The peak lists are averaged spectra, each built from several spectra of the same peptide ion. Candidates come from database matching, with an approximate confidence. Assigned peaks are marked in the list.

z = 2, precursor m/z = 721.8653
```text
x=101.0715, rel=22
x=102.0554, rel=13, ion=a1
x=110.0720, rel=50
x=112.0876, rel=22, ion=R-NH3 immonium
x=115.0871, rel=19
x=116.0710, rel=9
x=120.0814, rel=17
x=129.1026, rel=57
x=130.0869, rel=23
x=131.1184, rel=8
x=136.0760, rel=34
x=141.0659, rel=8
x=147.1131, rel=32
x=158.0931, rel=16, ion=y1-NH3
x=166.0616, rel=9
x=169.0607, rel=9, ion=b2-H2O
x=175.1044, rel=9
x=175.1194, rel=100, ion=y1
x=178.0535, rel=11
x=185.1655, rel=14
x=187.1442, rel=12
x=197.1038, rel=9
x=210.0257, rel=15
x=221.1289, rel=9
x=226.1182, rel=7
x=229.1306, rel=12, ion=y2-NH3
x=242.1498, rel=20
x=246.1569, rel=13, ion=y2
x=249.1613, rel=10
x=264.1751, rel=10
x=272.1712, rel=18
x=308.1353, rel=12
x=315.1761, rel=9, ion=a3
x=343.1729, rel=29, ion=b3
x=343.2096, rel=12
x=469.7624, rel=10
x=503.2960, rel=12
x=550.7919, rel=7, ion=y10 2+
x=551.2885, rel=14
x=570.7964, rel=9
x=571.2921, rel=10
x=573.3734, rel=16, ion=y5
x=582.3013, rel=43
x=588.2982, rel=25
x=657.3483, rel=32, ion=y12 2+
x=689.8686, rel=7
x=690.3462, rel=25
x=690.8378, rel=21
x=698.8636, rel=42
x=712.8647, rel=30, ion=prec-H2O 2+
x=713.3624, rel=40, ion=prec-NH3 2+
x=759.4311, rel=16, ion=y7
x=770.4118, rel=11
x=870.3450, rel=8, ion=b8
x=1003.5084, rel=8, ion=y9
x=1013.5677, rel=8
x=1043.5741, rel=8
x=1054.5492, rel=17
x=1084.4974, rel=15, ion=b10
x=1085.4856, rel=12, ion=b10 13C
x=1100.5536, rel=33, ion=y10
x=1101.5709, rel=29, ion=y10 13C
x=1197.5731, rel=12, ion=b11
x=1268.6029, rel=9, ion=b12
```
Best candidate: EGRPS[Formyl]EGETLIAR 99%
Chemical formula: C59H99N19O23 | Calculated monoisotopic mass: 1441.7161 Da | Explained intensity: 41% | Bonds covered: 8 of 12 | Protein match: Polyribonucleotide nucleotidyltransferase (pnp, P05055) | Stretches of unproven order: G2-R3, S5-E6, G7-E8, T9-L10

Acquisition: The sample was sourced from Escherichia coli. The fragments were produced by HCD.